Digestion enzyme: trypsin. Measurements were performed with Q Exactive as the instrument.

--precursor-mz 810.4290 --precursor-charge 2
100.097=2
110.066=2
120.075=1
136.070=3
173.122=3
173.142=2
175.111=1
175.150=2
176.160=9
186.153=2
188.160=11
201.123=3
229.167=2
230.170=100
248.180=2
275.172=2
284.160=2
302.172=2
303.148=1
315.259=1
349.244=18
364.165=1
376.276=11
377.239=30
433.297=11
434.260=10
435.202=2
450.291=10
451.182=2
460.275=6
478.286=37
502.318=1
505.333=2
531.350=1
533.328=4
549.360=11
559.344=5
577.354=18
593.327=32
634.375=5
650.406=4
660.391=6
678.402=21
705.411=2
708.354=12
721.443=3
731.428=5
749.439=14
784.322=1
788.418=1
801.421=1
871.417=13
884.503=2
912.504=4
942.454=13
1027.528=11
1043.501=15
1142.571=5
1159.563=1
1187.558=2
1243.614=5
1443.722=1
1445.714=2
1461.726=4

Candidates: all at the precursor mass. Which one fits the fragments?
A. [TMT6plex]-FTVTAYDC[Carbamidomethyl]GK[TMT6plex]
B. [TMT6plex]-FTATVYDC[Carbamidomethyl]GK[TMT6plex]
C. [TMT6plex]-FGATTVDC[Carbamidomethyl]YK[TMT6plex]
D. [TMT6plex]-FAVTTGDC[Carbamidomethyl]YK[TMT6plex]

Option A. For the b and y ions, the match counts are 17 for A, 13 for B, 4 for C and 5 for D.

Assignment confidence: 0.99
Peaks accounted for:
230.170  cleaved tag
478.286  b2
593.327  y3
377.239  b1
678.402  b4
577.354  b3
349.244  a1
1043.501  y7
749.439  b5
871.417  y5
942.454  y6
708.354  y4
376.276  y1
1027.528  b7
433.297  y2
549.360  a3
450.291  a2
460.275  b2-H2O
660.391  b4-H2O
1243.614  y9
1142.571  y8
731.428  b5-H2O
559.344  b3-H2O
912.504  b6
650.406  a4
721.443  a5
201.123  TV internal
884.503  a6
284.160  TVT-H2O internal
302.172  TVT internal
1187.558  b8
451.182  TAYD internal
1159.563  a8
801.421  precursor-H2O 2+